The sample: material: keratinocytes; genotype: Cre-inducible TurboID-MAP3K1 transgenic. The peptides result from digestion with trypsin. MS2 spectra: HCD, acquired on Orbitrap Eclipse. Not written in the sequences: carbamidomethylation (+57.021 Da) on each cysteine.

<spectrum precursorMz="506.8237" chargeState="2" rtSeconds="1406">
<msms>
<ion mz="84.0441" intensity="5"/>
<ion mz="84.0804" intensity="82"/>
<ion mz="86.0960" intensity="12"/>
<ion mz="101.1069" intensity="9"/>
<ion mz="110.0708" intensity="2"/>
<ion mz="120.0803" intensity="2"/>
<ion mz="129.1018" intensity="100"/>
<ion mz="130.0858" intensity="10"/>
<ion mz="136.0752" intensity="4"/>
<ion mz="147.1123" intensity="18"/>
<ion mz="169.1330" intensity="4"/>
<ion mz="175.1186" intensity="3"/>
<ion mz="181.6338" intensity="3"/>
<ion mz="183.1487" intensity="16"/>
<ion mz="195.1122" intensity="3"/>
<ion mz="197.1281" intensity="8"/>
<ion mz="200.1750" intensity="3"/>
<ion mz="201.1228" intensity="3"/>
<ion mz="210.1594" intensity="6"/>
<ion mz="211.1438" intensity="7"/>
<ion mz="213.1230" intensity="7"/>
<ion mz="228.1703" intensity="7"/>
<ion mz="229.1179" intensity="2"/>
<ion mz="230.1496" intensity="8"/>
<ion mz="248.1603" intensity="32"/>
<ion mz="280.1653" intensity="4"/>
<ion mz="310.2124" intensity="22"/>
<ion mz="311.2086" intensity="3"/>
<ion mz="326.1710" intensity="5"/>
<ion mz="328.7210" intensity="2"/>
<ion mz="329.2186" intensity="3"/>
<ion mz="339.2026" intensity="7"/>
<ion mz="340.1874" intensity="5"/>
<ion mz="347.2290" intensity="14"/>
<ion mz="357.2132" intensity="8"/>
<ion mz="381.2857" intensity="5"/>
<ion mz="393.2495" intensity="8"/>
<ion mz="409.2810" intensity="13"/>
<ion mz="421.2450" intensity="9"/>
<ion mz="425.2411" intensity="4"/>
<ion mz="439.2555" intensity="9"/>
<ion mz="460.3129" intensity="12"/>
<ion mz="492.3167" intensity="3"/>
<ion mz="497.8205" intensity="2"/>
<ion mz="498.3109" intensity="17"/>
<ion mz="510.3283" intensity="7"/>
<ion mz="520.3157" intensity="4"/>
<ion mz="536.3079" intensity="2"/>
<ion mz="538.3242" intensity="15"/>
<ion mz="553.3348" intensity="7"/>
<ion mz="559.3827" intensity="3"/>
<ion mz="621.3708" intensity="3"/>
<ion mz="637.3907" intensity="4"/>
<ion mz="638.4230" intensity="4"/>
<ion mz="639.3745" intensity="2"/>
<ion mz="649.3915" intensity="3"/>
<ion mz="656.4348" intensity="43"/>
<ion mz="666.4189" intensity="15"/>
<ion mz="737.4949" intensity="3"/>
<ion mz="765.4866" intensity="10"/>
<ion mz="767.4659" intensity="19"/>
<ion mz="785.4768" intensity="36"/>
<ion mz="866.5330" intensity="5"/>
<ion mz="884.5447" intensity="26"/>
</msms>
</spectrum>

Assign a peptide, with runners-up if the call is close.
1. KVEPVLVTK 0.99

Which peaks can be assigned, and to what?
  129.1018 y(1)-H2O
  84.0804 K-NH3 immonium
  656.4348 y(6)
  785.4768 y(7)
  248.1603 y(2)
  884.5447 y(8)
  310.2124 int PVL
  767.4659 y(7)-H2O
  147.1123 y(1)
  498.3109 precursor-NH3^2+
  666.4189 b(6)
  347.2290 y(3)
  409.2810 int PVLV
  86.0960 L/I immonium
  460.3129 y(4)
  130.0858 y(1)-NH3
  765.4866 b(7)
  101.1069 a(1)
  439.2555 int EPVL
  230.1496 y(2)-H2O
  197.1281 int PV
  357.2132 b(3)
  339.2026 b(3)-H2O
  553.3348 b(5)
  228.1703 b(2)
  211.1438 b(2)-NH3
  510.3283 int PVLVT
  210.1594 b(2)-H2O
  340.1874 b(3)-NH3
  866.5330 b(8)
  84.0441 E-H2O immonium
  326.1710 int VEP
  638.4230 y(6)-H2O
  425.2411 int VEPV
  169.1330 int PV-CO
  649.3915 b(6)-NH3
  201.1228 int VT
  200.1750 a(2)
  737.4949 a(7)
  329.2186 a(3)
  559.3827 y(5)
  229.1179 int VE
  536.3079 b(5)-NH3
  328.7210 y(6)^2+
  497.8205 precursor-H2O^2+

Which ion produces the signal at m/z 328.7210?
m/z 328.7210, ion y(6)^2+, the last 6 residues (PVLVTK), charge 2+.